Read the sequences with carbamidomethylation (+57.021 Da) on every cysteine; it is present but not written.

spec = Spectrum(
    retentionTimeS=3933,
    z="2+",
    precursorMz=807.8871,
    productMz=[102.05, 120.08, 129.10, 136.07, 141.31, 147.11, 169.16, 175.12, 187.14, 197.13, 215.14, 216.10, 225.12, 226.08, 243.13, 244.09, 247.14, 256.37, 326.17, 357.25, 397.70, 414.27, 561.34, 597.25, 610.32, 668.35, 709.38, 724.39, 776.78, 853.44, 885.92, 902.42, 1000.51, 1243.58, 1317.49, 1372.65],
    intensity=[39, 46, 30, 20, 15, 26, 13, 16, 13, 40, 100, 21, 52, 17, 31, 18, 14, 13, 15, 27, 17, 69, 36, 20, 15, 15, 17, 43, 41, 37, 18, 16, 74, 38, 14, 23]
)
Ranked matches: {"ELENEFEYFGPLK": 0.99}
Mods: none; Theoretical neutral mass: 1613.7613 Da; Share of listed intensity explained: 70%; Neutral mass: 1613.760 Da; Order taken from the database: E1-L2, N4-E5, P11-L12
Assigned peaks: [(215.14, "a2"), (1000.51, "y8"), (414.27, "y4"), (225.12, "b2-18"), (120.08, "imm. F"), (724.39, "y6"), (102.05, "a1"), (1243.58, "y10"), (853.44, "y7"), (561.34, "y5"), (243.13, "b2"), (129.10, "y1-18"), (357.25, "y3"), (147.11, "y1"), (216.10, "internal-EN-28"), (597.25, "b5-18"), (136.07, "imm. Y"), (244.09, "internal-EN"), (226.08, "internal-EN-18")]

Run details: The sample was obtained from Actinia fragacea. Sample details: extract: SDT buffer protein extract, trypsin digest. Cleavage enzyme: trypsin. For these measurements the instrument was Q Exactive HF.